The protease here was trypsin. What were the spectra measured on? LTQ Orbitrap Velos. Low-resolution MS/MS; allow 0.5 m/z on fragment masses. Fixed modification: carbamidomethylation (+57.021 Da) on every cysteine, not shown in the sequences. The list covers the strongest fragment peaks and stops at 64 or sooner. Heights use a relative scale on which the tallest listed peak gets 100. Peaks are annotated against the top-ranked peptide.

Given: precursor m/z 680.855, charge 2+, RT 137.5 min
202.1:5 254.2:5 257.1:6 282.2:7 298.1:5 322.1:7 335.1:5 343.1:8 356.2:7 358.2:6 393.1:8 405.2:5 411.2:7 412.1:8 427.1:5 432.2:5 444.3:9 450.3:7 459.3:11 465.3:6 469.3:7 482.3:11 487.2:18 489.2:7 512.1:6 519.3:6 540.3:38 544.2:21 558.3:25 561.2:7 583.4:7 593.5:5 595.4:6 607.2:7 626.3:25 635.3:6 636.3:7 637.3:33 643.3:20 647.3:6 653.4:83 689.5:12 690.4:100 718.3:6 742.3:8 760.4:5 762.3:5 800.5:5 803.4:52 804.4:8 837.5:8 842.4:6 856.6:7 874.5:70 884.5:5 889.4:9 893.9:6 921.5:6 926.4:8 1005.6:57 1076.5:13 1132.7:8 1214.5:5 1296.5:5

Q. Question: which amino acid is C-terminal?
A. Lysine [K].

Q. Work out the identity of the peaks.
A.
y5 593.5
y6 690.4
y7 803.4
y8 874.5
y9 1005.6
y10 1076.5
b5 356.2
b6 487.2
b7 558.3
b13 1214.5
y8-H2O 856.6
b6-H2O 469.3
b7-H2O 540.3
b8-H2O 653.4
a4 257.1
a6 459.3
a8 or y13-H2O++ 643.3
y7 isotope 804.4

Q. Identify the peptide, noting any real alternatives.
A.
  GGLGAMAIPM[Oxidation]LADK [99%]